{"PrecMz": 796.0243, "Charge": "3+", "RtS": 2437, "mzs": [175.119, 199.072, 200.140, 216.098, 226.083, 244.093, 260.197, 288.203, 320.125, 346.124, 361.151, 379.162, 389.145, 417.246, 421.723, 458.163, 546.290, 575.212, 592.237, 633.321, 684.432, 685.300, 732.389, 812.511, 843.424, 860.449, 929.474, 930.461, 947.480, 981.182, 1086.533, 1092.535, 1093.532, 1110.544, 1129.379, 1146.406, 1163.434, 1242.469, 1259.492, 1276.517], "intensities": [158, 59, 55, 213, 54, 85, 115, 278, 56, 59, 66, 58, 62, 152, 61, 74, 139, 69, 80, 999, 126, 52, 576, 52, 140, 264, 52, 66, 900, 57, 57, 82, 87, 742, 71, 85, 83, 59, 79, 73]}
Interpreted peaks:
| m/z | ion |
|---|---|
| 175.119 | y1 |
| 288.203 | y2 |
| 417.246 | y3 |
| 546.290 | y4 |
| 633.321 | y5 |
| 732.389 | y6 |
| 860.449 | y7 |
| 947.480 | y8 |
| 1110.544 | y9 |
| 320.125 | b3 |
| 592.237 | b6 |
| 1163.434 | b11 |
| 1276.517 | b12 |
| 843.424 | y7-NH3 |
| 421.723 | y7-H2O(2+) |
| 929.474 | y8-H2O |
| 930.461 | y8-NH3 |
| 1092.535 | y9-H2O |
| 389.145 | b4-H2O |
| 575.212 | b6-NH3 |
| 1146.406 | b11-NH3 |
| 1259.492 | b12-NH3 |
| 216.098 | int SQ |
| 346.124 | int SEE |
| 361.151 | int YSQ-H2O |
| 379.162 | int YSQ |
| 458.163 | int NNND |
| 1093.532 | y9-H2O isotope |
Shortlist: {"GDFSNANNNDNIYSQVSEELR": "99%"}
Modifications: none
Precursor mass error: +1.7 ppm
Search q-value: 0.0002
Order not shown by the fragments: G1-F3, S4-A6, N7-N11

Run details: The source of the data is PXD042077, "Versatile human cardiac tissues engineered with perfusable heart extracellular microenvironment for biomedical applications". This one is from Sus scrofa domesticus. Conditions of this sample: material: decellularized heart extracellular matrix hydrogel. Protease: trypsin. MS/MS on Q Exactive HF, fragmentation by HCD.